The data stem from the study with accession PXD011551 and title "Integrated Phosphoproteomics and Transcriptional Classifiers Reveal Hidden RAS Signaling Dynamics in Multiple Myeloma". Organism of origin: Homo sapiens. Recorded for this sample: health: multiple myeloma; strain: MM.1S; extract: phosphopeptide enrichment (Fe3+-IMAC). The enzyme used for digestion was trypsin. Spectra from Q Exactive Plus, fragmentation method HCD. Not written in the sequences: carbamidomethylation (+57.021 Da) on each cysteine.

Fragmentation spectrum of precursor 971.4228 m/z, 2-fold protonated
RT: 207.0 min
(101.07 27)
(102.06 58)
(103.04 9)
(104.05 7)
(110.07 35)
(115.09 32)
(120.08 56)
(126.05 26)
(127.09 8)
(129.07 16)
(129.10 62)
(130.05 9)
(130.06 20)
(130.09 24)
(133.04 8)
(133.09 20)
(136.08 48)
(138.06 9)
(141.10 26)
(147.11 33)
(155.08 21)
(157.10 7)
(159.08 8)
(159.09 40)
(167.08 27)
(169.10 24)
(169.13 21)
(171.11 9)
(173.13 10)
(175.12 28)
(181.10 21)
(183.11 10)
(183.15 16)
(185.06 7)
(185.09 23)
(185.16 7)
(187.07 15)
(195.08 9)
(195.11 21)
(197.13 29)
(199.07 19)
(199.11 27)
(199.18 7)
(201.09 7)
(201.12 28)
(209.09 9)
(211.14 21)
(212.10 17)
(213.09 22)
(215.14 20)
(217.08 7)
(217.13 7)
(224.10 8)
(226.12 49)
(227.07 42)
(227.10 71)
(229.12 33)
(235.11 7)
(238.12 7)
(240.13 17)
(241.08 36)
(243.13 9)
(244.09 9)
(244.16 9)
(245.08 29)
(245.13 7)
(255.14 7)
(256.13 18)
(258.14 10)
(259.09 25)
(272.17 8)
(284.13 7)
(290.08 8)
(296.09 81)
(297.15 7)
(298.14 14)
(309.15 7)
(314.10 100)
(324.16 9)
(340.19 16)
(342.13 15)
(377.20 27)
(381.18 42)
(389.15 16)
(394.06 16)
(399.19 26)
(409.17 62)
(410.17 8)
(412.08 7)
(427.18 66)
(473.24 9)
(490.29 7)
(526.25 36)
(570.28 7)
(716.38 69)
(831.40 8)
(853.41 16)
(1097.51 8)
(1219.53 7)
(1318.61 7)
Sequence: (ac)-SDS(ph)LVVCEVDPELTEK, probability 50%; (ac)-S(ph)DSLVVCEVDPELTEK, probability 45%
The fragments leave the site open.
Taxon: Homo sapiens
Peak identities (top candidate): a_1 at 102.06 | y_1-H2O at 129.10 | b_1 at 130.05 | y_1-NH3 at 130.09 | immonium C(cam) at 133.04 | y_1 at 147.11 | a_2 at 217.08 | b_2-H2O at 227.07 | b_2 at 245.08 | y_2-H2O at 258.14 | b_3-H3PO4 at 314.10 | internal PEL at 340.19 | internal DPE at 342.13 | y_3 at 377.20 | internal VCE at 389.15 | b_3-H2O at 394.06 | b_3 at 412.08 | b_4-H3PO4 at 427.18 | y_4 at 490.29 | b_5-H3PO4 at 526.25 | y_6 at 716.38 | y_7 at 831.40 | y_11 at 1318.61